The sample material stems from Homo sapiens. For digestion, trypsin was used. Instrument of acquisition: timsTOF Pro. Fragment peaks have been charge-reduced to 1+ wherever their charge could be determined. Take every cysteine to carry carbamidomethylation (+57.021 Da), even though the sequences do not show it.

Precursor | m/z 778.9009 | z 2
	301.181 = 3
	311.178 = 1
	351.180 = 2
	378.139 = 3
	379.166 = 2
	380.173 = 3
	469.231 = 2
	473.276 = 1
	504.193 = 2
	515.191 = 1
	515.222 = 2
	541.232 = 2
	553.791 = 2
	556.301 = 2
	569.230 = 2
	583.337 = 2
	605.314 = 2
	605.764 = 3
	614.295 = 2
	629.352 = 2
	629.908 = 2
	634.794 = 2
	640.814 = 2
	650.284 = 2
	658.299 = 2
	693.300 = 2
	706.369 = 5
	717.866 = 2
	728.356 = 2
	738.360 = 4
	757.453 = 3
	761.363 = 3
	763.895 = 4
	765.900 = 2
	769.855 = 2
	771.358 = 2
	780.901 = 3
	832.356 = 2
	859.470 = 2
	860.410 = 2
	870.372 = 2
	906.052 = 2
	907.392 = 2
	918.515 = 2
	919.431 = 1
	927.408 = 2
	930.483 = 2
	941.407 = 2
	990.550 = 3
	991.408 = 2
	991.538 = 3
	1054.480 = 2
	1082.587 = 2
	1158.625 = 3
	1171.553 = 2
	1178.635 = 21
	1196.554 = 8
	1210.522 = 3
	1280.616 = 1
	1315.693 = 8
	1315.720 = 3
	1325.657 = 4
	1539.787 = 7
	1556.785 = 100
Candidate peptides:
  [+26.0157]-SQHPYVLTEDTLK (75%)
Precursor neutral mass: 1555.787 Da
Peak annotations: 1178.635 y10, 1196.554 b10, 1315.693 y11, 706.369 y6, 738.360 b6, 351.180 a3, 605.314 y5, 918.515 y8, 379.166 b3